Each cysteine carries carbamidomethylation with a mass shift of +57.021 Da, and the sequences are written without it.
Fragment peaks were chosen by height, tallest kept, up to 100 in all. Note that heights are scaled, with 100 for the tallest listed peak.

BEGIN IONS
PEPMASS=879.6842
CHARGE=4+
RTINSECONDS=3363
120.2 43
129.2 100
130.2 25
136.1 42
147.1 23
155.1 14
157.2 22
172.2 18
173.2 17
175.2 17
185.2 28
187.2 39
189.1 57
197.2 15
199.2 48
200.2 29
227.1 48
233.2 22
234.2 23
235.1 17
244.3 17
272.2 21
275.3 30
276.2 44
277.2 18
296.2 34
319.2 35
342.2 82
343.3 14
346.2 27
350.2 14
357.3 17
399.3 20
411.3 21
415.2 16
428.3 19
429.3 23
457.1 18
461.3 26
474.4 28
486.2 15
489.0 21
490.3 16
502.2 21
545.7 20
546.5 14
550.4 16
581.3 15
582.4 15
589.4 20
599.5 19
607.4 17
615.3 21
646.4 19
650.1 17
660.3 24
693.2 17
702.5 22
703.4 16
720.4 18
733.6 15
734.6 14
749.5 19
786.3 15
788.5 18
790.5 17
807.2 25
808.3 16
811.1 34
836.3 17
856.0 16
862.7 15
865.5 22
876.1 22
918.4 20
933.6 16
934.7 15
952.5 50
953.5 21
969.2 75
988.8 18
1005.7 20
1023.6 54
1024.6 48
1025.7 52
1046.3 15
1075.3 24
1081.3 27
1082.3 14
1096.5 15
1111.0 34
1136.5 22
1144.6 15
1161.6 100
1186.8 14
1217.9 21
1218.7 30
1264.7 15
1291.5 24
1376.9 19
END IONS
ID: MGSPEDFGNFITAVIHEGSFDKLASYIDQAKK
Confidence in the match: 99%
Mods: none | Molecular formula: C158H239N39O50S | Precursor error: -0.1 ppm | Explained intensity: 36% | Bond coverage: 21 of 31 | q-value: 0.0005 | Neutral mass: 3514.708 Da
Peak annotations: 129.2: y1-H2O | 969.2: y17^2 | 189.1: b2 | 1023.6: y9 | 1025.7: y18^2 | 952.5: y8 | 276.2: b3 | 120.2: imm(F) | 136.1: imm(Y) | 187.2: b4^2 | 1111.0: y20^2 | 275.3: y2 | 474.4: y4 | 346.2: y3 | 1291.5: y23^2 | 147.1: y1 | 865.5: y7 | 702.5: y6 | 502.2: b5 | 953.5: y8 isotope | 1217.9: y22^2 | 918.4: b9-NH3 or y25^3 | 589.4: y5 | 1376.9: y25^2 | 836.3: y15^2 | 1264.7: y11

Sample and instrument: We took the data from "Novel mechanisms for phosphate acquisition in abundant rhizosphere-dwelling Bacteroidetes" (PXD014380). The sample is from Flavobacterium sp. 316. Experimental condition: strain: DSM2064 (UW101); treatment: phosphate replete; dose: 1.4 mM KH2PO4; medium: Minimal A medium with glucose. Protein cleavage by trypsin. Mass spectrometer: Orbitrap Fusion ETD. Fragment masses are of low resolution, good to about 0.5 m/z.